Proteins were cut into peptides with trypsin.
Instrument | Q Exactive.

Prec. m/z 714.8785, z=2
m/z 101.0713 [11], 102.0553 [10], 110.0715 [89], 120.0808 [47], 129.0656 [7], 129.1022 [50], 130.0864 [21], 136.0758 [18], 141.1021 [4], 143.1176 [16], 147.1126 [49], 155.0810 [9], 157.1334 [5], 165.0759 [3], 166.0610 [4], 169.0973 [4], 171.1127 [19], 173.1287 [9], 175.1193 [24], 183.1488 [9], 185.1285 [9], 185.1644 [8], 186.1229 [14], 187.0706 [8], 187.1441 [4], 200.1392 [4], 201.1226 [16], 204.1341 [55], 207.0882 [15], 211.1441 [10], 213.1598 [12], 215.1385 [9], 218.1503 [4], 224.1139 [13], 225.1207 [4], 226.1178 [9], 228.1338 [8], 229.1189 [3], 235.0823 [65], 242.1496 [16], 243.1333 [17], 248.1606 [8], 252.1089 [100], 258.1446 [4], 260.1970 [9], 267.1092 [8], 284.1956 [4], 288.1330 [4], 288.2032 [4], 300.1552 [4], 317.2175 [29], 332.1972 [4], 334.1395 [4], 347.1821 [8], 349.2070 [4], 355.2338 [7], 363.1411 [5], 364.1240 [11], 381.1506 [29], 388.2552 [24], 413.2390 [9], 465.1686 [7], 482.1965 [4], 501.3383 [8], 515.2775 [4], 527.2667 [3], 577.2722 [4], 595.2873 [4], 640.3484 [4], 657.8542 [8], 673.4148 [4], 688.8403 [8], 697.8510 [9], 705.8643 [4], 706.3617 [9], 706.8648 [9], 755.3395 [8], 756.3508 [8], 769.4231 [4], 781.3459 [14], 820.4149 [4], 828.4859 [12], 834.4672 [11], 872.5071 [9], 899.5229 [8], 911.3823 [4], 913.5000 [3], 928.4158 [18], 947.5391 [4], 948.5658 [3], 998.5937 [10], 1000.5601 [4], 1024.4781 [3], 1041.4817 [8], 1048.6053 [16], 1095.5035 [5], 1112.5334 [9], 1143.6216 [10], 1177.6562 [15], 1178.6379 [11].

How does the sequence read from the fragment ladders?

Precursor at m/z 714.8785 and 2+, hence neutral mass 1427.742 Da.

y series, reading in from the C-terminus, initial value water plus a proton (19.018):
y1 147.1126: +128.0948 = K
y2 204.1341: +57.0215 = G
y3 317.2175: +113.0834 = L/I
y4 388.2552: +71.0377 = A
y5 501.3383: +113.0831 = L/I
y? 834.4672: +333.1289 = maybe F + W, or M(+15.99) + W; order not shown
y? 1048.6053: +214.1381 = maybe L/I + T; order not shown
Whole peptide (MH+) minus the last y ion: 380.14 = unidentified residues

From the N-terminus, the b series, with one proton (1.007) as its origin:
b2 252.1089: +251.1016 = maybe H + N; order not shown
b3 381.1506: +129.0417 = E
b4 482.1965: +101.0459 = T
b5 595.2873: +113.0908 = L/I
b7 781.3459: +186.0586 = maybe A + D, or E + G; order not shown
b8 928.4158: +147.0699 = F
b10 1112.5334: +184.1176 = maybe A + L/I; order not shown
From the final b ion to the full peptide (MH+, water subtracted): 298.21 = unidentified residues

What the steps support is <251.1016>ETL<186.0586>FLALGK; they leave the rest open. L is written for L/I.

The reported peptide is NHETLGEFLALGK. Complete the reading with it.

251.1016: NH, 251.102 by calculation
186.0586: GE, 186.064 by calculation
Its calculated mass is 1427.741 Da, and the precursor gives 1427.742.

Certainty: very high
Annotated peaks: 147.1126 -> y1+, 204.1341 -> y2+, 317.2175 -> y3+, 388.2552 -> y4+, 501.3383 -> y5+, 834.4672 -> y8+, 1048.6053 -> y10+, 657.8542 -> y12++, 252.1089 -> b2+, 381.1506 -> b3+, 482.1965 -> b4+, 595.2873 -> b5+, 781.3459 -> b7+, 928.4158 -> b8+, 1112.5334 -> b10+, 129.1022 -> y1-H2O+, 130.0864 -> y1-NH3+, 186.1229 -> y2-H2O+, 235.0823 -> b2-NH3+, 363.1411 -> b3-H2O+, 364.1240 -> b3-NH3+, 465.1686 -> b4-NH3+, 577.2722 -> b5-H2O+, 911.3823 -> b8-NH3+, 1024.4781 -> b9-NH3+, 1095.5035 -> b10-NH3+, 224.1139 -> a2+, 705.8643 -> precursor-H2O++, 706.3617 -> precursor-NH3++, 143.1176 -> internal LG-CO, 157.1334 -> internal LA-CO, 171.1127 -> internal LG, 185.1285 -> internal LA, 187.0706 -> internal GE, 187.1441 -> internal TL-CO, 215.1385 -> internal TL, 242.1496 -> internal ALG, 267.1092 -> internal HE, 300.1552 -> internal LGE, 332.1972 -> internal FLA, 334.1395 -> internal GEF, 355.2338 -> internal LALG, 102.0553 -> imm. E, 110.0715 -> imm. H, 120.0808 -> imm. F, 706.8648 -> precursor-NH3++ isotope